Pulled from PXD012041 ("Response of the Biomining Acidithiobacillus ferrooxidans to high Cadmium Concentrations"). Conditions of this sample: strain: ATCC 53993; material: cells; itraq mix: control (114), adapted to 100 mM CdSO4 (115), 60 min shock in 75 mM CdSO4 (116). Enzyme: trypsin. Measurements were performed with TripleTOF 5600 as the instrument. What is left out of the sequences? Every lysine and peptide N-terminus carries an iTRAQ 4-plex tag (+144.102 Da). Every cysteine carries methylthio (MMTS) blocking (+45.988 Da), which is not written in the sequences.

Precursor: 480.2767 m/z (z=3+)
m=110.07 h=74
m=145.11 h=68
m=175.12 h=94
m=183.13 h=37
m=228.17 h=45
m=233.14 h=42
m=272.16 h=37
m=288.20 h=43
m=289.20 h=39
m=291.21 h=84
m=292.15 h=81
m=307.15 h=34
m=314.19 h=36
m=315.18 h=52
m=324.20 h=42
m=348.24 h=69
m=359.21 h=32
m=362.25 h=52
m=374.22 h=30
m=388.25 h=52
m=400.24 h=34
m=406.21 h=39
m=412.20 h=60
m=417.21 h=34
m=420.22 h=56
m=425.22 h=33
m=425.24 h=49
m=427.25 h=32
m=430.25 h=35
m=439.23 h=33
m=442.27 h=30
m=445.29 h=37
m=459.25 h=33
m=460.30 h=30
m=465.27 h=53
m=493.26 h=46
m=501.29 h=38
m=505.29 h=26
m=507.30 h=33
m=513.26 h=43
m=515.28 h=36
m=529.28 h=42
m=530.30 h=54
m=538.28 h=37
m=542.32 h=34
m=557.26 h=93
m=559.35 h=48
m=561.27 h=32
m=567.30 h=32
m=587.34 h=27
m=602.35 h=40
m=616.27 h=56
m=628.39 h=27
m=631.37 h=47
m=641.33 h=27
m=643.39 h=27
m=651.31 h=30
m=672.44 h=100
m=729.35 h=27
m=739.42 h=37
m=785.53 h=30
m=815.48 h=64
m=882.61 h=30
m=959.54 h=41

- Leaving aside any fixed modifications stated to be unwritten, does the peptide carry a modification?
  Yes, the peptide carries oxidation on M1.

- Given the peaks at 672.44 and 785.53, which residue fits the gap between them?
  The residue mass of leucine or isoleucine (L/I) is 113.08, which matches the gap of 113.09.

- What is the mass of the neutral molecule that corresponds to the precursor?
  1437.808 Da, calculated as (m/z − 1.00728) × 3.

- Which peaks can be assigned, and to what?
  672.44 [y6] | 175.12 [y1] | 557.26 [b3] | 292.15 [b1] | 110.07 [imm(H)] | 559.35 [y5] | 288.20 [y2] | 785.53 [y7] | 460.30 [y4]

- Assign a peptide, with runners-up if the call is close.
  M[Oxidation]QHPILVTAIR (99%)

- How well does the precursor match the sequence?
  The computed m/z is 480.2822; the error is therefore -11.5 ppm.

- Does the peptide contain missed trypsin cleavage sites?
  Missed cleavages: none.